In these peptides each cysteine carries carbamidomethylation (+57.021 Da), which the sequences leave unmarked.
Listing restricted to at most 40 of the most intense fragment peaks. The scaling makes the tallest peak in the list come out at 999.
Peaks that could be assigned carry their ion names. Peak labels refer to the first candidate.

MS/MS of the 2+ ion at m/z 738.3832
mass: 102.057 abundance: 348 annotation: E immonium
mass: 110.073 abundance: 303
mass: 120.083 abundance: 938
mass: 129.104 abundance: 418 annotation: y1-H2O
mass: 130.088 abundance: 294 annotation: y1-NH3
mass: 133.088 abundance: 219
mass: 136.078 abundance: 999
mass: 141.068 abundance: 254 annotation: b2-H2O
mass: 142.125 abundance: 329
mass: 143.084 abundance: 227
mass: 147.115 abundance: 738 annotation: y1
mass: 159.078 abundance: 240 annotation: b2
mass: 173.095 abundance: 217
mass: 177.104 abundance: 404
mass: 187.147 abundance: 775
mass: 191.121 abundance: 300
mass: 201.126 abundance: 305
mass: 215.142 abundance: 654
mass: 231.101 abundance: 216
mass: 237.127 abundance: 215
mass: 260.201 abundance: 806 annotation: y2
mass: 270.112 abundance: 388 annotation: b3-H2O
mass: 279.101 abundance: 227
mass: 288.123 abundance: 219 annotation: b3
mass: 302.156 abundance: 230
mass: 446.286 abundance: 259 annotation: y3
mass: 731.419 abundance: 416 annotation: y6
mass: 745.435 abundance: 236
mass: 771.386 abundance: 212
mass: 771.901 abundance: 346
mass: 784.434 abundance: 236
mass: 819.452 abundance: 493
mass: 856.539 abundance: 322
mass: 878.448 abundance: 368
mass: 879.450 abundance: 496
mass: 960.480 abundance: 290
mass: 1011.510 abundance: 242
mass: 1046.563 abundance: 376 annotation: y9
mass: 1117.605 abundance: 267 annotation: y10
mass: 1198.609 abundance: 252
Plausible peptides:
1. GTEAADTVGDIWLK | almost certain, 99%
Mods: none
Chemical formula: C65H102N16O23
Monoisotopic mass: 1474.7304 Da
Protein match: 2-succinylbenzoate--CoA ligase (menE, A0A291KHQ6)
Position in protein: 327-340
Species: Brochothrix thermosphacta

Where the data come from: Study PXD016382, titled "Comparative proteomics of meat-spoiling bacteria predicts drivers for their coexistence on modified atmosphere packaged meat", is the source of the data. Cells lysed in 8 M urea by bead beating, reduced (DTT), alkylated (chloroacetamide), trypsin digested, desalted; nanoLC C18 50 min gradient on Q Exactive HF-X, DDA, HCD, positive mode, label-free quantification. The sample: material: bacterial cells; medium: meat simulation medium; time: exponential growth phase. Proteolysis was carried out with trypsin. Instrument: Q Exactive HF-X; fragmentation: HCD.